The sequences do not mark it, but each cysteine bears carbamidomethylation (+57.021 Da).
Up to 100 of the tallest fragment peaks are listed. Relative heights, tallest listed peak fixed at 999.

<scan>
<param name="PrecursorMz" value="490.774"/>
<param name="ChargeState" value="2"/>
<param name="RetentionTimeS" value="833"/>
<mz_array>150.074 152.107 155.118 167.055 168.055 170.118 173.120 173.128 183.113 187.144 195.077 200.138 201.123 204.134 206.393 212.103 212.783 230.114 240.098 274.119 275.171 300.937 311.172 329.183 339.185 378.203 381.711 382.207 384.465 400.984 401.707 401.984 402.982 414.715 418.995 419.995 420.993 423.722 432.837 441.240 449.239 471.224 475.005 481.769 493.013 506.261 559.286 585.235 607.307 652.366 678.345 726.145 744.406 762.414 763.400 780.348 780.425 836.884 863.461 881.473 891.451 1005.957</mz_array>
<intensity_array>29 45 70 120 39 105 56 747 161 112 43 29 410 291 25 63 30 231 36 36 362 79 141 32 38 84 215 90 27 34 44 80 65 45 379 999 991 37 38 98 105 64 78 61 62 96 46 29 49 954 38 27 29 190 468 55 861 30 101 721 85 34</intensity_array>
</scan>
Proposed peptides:
1. VTQYK[hydroxyisobutyryl]AGK, 90%
Matched intensity: 57%
Bond coverage: 5 of 7
Stretches of unproven order: Y4-K5, G7-K8
Identified fragments:
ion	m/z
y2	204.134
y3	275.171
y5	652.366
y6	780.425
y7	881.473
y7(2+)	441.240
b2	201.123
b3	329.183
y6-17	763.400
y6-17(2+)	382.207
y7-18	863.461
b2-18	183.113
b3-18	311.172
a2	173.128
precursor-18(2+)	481.769
internal TQ-18	212.103
internal TQ	230.114
internal YK[hydroxyisobutyryl]	378.203
internal YK[hydroxyisobutyryl]A	449.239
internal QYK[hydroxyisobutyryl]	506.261
internal TQYK[hydroxyisobutyryl]	607.307

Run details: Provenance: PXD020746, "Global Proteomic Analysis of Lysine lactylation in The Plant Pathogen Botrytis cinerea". Sample details: organism: Botrytis cinerea; strain: B05.10; material: mycelium; genotype: wild type; medium: YEPD; extract: anti-lactyllysine enriched tryptic peptides. The proteins underwent trypsin digestion. Instrument: Q Exactive HF, HCD.